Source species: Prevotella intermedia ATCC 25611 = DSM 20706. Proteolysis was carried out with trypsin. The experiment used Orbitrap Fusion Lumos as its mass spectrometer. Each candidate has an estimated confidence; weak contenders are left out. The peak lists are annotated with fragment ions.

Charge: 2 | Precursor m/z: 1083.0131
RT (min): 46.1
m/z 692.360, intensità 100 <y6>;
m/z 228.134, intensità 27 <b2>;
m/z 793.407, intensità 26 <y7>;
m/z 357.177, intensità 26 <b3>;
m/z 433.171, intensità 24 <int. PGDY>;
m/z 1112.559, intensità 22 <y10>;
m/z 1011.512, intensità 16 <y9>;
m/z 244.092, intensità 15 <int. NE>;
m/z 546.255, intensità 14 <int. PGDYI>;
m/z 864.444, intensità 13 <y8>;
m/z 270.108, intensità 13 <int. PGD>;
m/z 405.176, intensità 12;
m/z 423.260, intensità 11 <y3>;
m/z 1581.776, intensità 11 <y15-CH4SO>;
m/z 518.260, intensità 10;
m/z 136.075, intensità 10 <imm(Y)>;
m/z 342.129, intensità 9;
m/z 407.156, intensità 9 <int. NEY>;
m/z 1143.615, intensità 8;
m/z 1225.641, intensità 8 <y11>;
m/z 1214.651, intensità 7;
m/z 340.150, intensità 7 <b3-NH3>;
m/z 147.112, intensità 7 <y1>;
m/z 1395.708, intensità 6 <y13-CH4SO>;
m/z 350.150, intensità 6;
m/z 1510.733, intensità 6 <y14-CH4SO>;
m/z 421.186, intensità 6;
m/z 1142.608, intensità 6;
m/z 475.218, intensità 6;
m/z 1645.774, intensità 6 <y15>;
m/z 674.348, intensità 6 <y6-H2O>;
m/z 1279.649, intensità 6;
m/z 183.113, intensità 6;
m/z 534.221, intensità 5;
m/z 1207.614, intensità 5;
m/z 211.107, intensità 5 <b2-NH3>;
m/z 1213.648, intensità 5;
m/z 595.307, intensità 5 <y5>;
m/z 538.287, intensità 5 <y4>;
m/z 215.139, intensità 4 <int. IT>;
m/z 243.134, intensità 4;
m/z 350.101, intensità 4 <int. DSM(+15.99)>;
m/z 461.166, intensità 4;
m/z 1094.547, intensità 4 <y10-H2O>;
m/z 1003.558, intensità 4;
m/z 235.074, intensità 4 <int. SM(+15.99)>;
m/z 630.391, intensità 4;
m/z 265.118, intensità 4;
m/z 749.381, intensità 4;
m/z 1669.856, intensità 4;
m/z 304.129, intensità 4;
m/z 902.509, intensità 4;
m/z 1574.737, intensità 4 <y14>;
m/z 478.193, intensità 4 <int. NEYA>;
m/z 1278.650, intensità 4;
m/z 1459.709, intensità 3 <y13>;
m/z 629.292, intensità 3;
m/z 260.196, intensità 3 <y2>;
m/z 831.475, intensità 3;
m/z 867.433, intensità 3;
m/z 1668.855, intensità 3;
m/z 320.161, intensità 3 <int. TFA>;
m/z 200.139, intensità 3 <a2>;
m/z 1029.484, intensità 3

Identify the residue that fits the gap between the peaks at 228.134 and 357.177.
Taking the difference yields 129.043, in agreement with glutamate (E), residue mass 129.043.

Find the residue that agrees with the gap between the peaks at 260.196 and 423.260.
The residue matching the gap of 163.064 is tyrosine (Y), residue mass 163.063.

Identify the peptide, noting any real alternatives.
#1 LNEYADSM(+15.99)ITFATPGDYIK - 99%

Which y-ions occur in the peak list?
y1, y2, y3, y4, y5, y6, y7, y8, y9, y10, y11, y13, y14 and y15.

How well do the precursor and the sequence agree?
Error in ppm: +3.8 (calculated m/z 1083.0090).

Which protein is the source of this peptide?
Signal peptide peptidase SppA (sppA, A0AAJ3RRQ2), residues 236 to 254 (not unique: other genes encoding it, 2).